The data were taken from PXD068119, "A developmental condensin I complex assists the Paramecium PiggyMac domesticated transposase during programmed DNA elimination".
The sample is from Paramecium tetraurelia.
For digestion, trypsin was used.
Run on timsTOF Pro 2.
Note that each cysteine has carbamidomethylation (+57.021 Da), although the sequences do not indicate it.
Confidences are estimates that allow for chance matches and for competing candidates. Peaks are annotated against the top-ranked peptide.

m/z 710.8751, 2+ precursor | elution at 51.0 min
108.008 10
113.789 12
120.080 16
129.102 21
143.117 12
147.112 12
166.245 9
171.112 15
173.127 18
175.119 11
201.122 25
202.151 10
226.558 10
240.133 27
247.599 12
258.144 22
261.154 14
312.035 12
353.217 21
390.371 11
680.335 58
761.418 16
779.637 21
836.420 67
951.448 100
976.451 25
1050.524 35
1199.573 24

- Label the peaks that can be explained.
  147.11 [y1 +K], 261.15 [y2 +N], 680.34 [y6], 836.42 [y8 +GV], 951.45 [y9 +D], 1050.52 [y10 +V], 171.11 [b2 +VA], 258.14 [b3 +S], 129.10 [y1-H2O], 240.13 [b3-H2O], 353.22 [b4-H2O], 143.12 [a2], 173.13 [internal SL-CO], 201.12 [internal SL], 120.08 [immonium F]

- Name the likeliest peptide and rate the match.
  {"VASLVDGVGSFQNK": 0.99}

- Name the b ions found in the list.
  b2 and b3.

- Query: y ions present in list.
  y1, y2, y6, y8, y9 and y10.